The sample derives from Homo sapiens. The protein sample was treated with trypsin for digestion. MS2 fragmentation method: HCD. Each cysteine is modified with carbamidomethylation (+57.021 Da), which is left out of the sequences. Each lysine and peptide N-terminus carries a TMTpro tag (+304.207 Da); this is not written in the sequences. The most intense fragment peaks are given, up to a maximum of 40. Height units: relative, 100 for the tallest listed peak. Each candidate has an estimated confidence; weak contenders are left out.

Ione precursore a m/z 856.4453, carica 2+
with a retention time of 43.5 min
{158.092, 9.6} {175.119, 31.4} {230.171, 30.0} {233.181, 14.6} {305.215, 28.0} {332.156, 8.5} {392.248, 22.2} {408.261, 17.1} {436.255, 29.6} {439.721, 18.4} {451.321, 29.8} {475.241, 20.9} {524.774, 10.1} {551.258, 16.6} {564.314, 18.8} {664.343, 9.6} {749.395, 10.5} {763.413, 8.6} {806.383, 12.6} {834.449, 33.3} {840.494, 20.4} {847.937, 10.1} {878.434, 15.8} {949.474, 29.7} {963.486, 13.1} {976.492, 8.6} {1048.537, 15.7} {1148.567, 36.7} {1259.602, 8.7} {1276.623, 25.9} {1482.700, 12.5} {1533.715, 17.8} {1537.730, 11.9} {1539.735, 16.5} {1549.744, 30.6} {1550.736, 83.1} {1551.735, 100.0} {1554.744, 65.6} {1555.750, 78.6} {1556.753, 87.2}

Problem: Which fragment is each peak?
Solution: 175.119 [y_1 +R] | 551.258 [y_5] | 664.343 [y_6 +L] | 763.413 [y_7 +V] | 834.449 [y_8 +A] | 963.486 [y_9 +E] | 1148.567 [y_11 +GQ] | 1276.623 [y_12 +Q] | 436.255 [b_1 +M] | 564.314 [b_2 +Q] | 749.395 [b_4 +GQ] | 878.434 [b_5 +E] | 949.474 [b_6 +A] | 1048.537 [b_7 +V] | 158.092 [y_1-NH3] | 332.156 [y_3-NH3] | 1259.602 [y_12-NH3] | 408.261 [a_1] | 847.937 [p-NH3++] | 305.215 [cleaved tag]

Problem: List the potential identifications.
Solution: MQGQEAVLAMSSR
P(correct): 99%

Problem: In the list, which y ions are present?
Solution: y1, y5, y6, y7, y8, y9, y11 and y12.

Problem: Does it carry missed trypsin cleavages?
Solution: None.